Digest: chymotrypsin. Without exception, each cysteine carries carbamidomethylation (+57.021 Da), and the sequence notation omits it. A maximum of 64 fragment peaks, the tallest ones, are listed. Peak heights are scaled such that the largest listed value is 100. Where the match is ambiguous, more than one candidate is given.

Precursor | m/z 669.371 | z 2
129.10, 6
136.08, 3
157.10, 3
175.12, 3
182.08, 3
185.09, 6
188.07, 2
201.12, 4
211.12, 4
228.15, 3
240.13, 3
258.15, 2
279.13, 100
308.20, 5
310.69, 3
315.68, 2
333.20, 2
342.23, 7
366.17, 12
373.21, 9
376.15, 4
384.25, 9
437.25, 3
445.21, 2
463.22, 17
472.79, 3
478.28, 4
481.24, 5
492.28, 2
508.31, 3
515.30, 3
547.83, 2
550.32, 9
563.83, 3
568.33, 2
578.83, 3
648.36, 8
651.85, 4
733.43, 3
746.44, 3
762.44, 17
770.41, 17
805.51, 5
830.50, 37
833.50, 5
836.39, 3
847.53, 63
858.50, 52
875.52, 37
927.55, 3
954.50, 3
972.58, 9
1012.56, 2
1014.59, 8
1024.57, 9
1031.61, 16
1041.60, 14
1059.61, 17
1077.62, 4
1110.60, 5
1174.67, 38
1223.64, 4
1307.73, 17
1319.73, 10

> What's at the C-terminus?
Residue: tyrosine (Y).

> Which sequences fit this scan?
- ARRPSPPIPSPY (99%)

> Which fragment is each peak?
y1 = 182.08 | y2 = 279.13 | y3 = 366.17 | y4 = 463.22 | y7 = 770.41 | y9 = 954.50 | y10 = 1110.60 | b2 = 228.15 | b3 = 384.25 | b5 = 568.33 | b6++ = 333.20 | b7 = 762.44 | b8 = 875.52 | b9 = 972.58 | b10 = 1059.61 | b11++ = 578.83 | y4-H2O = 445.21 | b2-NH3 = 211.12 | b5-H2O = 550.32 | b6-NH3 = 648.36 | b7-NH3++ = 373.21 | b8-NH3 = 858.50 | b9-NH3++ = 478.28 | b10-H2O = 1041.60 | a8 = 847.53 | a10 = 1031.61 | internal PS-CO = 157.10 | internal PS = 185.09 | internal PPI = 308.20 | internal PSPPI = 492.28 | Y immonium = 136.08